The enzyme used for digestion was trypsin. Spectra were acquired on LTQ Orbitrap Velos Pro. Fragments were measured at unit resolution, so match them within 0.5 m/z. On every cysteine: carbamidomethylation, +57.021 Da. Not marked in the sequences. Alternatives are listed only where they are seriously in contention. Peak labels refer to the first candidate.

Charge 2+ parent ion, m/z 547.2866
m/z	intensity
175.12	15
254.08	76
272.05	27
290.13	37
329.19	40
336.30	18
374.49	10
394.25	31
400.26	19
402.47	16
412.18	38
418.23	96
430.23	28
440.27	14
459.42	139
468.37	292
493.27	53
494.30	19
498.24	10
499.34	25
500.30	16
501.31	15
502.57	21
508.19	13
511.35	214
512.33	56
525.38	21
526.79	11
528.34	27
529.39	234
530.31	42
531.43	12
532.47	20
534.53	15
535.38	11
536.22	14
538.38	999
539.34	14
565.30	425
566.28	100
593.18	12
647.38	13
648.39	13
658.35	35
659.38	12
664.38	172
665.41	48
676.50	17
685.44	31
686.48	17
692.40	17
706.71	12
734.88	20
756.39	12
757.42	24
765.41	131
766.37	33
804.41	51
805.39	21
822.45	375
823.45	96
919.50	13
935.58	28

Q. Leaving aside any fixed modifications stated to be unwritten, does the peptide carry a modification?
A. No modification to report.

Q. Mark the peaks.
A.
b3-H2O 254.08
y2 290.13
b4 329.19
b5-H2O 412.18
y3 418.23
b5 430.23
y8-H2O 2+ 459.42
y8 2+ 468.37
b6-H2O 511.35
b6-H2O 13C 512.33
b6 529.39
b6 13C 530.31
precursor-H2O 2+ 538.38
y4 565.30
y4 13C 566.28
b7-H2O 658.35
b7-H2O 13C 659.38
y5 664.38
y5 13C 665.41
y6 765.41
y6 13C 766.37
y7 822.45
y7 13C 823.45
y8 935.58

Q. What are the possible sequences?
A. {"ASIGTVFQDR": "confident"}

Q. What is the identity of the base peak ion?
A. That's precursor-H2O 2+ at m/z 538.38, in other words the whole peptide after loss of water.